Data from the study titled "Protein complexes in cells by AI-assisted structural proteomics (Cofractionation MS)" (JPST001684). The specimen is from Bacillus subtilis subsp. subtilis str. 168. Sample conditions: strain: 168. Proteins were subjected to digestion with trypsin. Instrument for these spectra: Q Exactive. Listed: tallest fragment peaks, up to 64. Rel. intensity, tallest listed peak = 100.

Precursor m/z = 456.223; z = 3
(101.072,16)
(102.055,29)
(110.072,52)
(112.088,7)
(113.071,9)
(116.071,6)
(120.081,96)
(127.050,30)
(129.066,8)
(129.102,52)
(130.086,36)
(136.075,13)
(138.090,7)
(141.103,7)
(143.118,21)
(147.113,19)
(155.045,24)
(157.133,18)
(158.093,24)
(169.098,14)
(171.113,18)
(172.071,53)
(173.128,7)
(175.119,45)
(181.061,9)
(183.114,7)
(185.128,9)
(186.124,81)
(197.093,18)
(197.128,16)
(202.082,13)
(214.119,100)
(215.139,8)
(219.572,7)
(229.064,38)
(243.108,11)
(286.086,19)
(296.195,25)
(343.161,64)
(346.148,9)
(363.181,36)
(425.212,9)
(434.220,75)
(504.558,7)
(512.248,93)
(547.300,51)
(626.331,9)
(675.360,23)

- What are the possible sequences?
  GNASNFTQLAGMR (confidence 0.99)

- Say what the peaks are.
  175.119	y1
363.181	y3
434.220	y4
547.300	y5
675.360	y6
172.071	b2
243.108	b3
158.093	y1-NH3
155.045	b2-NH3
101.072	imm(Q)
112.088	imm(R-NH3)
120.081	imm(F)

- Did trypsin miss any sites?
  Zero.

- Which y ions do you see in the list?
  y1, y3, y4, y5 and y6.

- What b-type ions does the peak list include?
  b2 and b3.